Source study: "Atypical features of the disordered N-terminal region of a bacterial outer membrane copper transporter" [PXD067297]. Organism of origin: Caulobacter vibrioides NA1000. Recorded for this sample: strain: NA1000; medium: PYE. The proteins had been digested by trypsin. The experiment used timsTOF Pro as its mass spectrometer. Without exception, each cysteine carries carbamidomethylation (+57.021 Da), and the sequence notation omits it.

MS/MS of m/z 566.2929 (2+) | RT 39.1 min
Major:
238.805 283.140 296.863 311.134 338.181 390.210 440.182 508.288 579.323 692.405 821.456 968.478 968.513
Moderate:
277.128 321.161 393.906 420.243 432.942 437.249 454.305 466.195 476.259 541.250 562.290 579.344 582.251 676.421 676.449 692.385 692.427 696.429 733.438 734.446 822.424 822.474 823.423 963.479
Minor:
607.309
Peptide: YFEIAAVYR - secure
Mods: none | Formula: C55H78N12O14 | Precursor mass error: -4.2 ppm | Intensity explained: 60% | Cleavages seen: 7 of 8 | From protein: S-adenosylmethionine-dependent methyltransferase (CCNA_00065, A0A0H3C5V4) | Residues: 237-245 | Protein's organism: Caulobacter vibrioides | Order not fixed by the main ion series: Y8-R9
Marked peaks:
692.405,y6
821.456,y7
283.140,a2
508.288,y4
968.513,y8
440.182,b3
338.181,y2
311.134,b2
579.323,y5
476.259,y8-NH3²⁺
562.290,y5-NH3
321.161,y2-NH3
437.249,y3